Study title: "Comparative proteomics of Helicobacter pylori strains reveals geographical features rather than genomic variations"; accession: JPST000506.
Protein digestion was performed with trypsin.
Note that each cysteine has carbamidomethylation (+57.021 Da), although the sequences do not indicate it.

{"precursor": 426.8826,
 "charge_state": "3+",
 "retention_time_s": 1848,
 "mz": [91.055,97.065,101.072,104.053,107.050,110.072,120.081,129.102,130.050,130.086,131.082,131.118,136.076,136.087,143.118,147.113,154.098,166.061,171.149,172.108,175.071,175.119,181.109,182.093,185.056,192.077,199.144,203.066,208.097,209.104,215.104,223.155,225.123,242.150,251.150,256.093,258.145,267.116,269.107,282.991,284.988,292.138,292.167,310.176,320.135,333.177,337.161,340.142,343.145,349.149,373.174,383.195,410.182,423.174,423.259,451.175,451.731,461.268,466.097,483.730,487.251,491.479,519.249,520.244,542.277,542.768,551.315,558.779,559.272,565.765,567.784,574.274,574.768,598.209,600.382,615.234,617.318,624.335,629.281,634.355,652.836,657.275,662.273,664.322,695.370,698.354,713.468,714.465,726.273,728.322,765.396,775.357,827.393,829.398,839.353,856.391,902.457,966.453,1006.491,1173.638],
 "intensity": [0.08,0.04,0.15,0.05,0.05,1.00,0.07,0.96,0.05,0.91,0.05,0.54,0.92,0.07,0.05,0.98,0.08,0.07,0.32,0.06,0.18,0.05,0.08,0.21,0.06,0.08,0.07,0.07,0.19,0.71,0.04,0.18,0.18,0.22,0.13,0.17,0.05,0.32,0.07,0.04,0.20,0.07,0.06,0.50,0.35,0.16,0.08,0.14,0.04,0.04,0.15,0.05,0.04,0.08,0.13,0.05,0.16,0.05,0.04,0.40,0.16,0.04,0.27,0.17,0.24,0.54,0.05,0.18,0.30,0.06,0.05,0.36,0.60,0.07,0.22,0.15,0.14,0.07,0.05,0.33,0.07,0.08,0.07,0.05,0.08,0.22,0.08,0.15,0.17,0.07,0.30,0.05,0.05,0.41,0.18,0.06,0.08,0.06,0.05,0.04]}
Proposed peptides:
  LQAHMM[Oxidation]QLYK (0.98)
PTMs: oxidation on M6 | Error: -0.1 ppm | Species: Helicobacter pylori | Precursor neutral mass: 1277.626 Da | Residues whose order the peaks leave open: L1-Q2
Fragment annotation:
110.072  imm. H
147.113  y_1
129.102  y_1-H2O
136.076  imm. Y
130.086  y_1-NH3
574.768  y_9-NH3++
310.176  y_2
829.398  y_6
483.730  y_7++
634.355  y_5-CH4SO
765.396  y_6-CH4SO
519.249  y_8++
698.354  y_5
242.150  b_2
225.123  b_2-NH3
839.353  b_7-NH3
487.251  y_8-CH4SO++
451.731  y_7-CH4SO++
101.072  imm. Q
340.142  internal AHM
423.259  y_3
902.457  y_7-CH4SO
337.161  internal QAH
728.322  b_6
292.167  y_2-H2O
966.453  y_7
104.053  imm. M
551.315  y_4
664.322  b_6-CH4SO